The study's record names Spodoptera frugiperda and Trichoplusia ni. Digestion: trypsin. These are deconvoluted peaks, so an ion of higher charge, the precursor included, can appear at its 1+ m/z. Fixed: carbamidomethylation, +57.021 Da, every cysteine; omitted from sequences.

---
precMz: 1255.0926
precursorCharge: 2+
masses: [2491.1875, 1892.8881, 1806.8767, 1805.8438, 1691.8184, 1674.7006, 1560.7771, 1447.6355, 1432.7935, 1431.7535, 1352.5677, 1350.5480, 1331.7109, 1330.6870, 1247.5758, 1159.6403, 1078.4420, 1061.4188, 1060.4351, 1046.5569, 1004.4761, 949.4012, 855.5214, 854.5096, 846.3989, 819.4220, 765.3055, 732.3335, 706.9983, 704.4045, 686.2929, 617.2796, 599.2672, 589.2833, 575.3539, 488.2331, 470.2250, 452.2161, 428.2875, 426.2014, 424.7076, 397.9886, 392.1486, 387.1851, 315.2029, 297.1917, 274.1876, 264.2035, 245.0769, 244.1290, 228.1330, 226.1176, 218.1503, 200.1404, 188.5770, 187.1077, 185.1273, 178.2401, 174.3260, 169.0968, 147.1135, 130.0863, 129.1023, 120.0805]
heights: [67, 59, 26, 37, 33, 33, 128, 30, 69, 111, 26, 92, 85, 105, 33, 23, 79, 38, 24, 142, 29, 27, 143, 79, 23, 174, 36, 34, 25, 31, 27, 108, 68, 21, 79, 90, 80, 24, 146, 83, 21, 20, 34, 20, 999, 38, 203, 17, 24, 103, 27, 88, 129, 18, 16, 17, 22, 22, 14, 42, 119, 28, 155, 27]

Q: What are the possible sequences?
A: [Acetyl]-TDKTESNMETGNINIDEFLPAK
Probability: 0.99

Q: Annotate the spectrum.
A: 315.2029 -> y3, 819.4220 -> y7, 129.1023 -> y1-18, 428.2875 -> y4, 1046.5569 -> y9, 218.1503 -> y2, 1560.7771 -> y14, 147.1135 -> y1, 1431.7535 -> y13, 617.2796 -> b5, 1330.6870 -> y12, 244.1290 -> DK internal, 1350.5480 -> b12, 488.2331 -> b4, 470.2250 -> b4-18, 1078.4420 -> b9, 575.3539 -> y5, 599.2672 -> b5-18, 1892.8881 -> y17, 169.0968 -> PA internal, 297.1917 -> y3-18, 1061.4188 -> b9-17, 1805.8438 -> y16, 392.1486 -> DEF internal, 732.3335 -> b13(2+), 1691.8184 -> y15, 704.4045 -> y6, 130.0863 -> y1-17, 120.0805 -> imm(F), 949.4012 -> b8, 686.2929 -> b6-18, 228.1330 -> NI internal, 245.0769 -> DE internal, 1060.4351 -> b9-18, 1159.6403 -> y10, 589.2833 -> a5, 387.1851 -> b3, 200.1404 -> y2-18

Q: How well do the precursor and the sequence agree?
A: theoretical_mz=1255.0918; error=+0.7 ppm.

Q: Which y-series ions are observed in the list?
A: y1, y2, y3, y4, y5, y6, y7, y9, y10, y12, y13, y14, y15, y16 and y17.

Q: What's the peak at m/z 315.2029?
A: The m/z 315.2029 peak is y3, meaning the last 3 residues (PAK), charge 1+.

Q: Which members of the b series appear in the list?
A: b3, b4, b5, b8, b9, b12 and b13.